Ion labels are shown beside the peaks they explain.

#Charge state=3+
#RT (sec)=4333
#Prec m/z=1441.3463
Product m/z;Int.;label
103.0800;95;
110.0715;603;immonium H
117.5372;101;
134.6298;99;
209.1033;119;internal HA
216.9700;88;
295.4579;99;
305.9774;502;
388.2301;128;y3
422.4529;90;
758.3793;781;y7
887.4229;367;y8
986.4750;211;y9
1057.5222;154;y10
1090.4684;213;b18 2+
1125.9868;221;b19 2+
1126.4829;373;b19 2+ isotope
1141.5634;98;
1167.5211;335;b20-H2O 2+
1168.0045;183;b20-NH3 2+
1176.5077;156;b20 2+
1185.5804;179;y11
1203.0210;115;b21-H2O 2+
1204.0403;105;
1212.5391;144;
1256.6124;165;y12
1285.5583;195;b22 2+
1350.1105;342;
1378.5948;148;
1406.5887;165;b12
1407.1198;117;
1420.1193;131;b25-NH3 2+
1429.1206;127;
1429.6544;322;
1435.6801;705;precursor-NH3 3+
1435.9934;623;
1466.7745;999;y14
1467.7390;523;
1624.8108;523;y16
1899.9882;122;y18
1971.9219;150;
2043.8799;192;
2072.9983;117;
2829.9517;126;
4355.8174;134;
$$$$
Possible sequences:
#1 EMQENDASMRDVVFNYLHATAFQGTPLAQAVEGPSENVR - 90%
Modified residues: none; Chemical formula: C185H285N53O63S2; Mass error: +0.1 ppm; Share of listed intensity explained: 62%; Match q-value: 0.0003; Species: Homo sapiens; Neutral mass: 4321.017 Da; Order taken from the database: E1-V12, V13-H18, G24-T25, P26-L27, G33-E36, N37-R39

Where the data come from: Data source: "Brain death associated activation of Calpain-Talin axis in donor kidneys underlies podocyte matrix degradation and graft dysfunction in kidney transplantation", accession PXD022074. Taxon: Homo sapiens. The sample: run type: fraction series; material: kidney cortex biopsy, pooled; fraction: gel slice 14. Digestion enzyme: trypsin. For these measurements the instrument was Q Exactive HF.